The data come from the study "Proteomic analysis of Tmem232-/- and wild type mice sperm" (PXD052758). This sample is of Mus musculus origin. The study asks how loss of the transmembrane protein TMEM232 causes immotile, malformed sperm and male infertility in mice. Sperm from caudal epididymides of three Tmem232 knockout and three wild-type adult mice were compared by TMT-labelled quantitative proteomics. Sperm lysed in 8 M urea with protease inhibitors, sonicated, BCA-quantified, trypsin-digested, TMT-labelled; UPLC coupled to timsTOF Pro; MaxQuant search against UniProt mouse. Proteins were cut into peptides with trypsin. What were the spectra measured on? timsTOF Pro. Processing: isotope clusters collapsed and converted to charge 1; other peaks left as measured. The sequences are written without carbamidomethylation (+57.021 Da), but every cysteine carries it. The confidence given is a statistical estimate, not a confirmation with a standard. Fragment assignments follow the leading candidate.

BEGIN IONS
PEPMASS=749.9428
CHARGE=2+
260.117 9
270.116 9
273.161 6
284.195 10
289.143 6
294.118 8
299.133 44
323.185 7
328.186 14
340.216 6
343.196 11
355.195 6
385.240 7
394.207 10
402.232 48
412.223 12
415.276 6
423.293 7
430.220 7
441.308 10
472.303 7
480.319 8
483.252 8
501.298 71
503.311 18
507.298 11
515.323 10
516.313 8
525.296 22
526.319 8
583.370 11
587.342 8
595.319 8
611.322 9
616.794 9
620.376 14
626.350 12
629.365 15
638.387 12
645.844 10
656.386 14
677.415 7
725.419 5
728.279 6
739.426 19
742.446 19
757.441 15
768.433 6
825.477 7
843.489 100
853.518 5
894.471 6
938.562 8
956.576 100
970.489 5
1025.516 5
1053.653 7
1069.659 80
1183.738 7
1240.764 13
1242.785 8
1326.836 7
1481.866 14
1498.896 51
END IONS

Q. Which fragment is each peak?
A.
  284.195 int GLL
  299.133 b4-H2O
  343.196 int TLQ
  355.195 int PEK
  385.240 int TGLL
  402.232 a5
  412.223 b5-H2O
  430.220 b5
  441.308 int LLLT
  483.252 int QPEK
  501.298 y4
  525.296 b6-H2O
  526.319 y9-H2O++
  583.370 y10-NH3++
  620.376 y11++
  629.365 y5
  638.387 b7-H2O
  656.386 b7
  725.419 y6-NH3
  739.426 b8-H2O
  742.446 y6
  757.441 b8
  825.477 y7-H2O
  843.489 y7
  938.562 y8-H2O
  956.576 y8
  1069.659 y9

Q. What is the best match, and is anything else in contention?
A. TGTGLLLTLQPEKK
P(correct): 99%
Close rivals: n/a

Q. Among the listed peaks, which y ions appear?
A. y4, y5, y6, y7, y8, y9 and y11.

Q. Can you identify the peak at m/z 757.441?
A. For m/z 757.441, the assignment is b8: the first 8 residues (TGTGLLLT), charge 1+.

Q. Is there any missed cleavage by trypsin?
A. Cleavage did not occur after K13; the total is 1.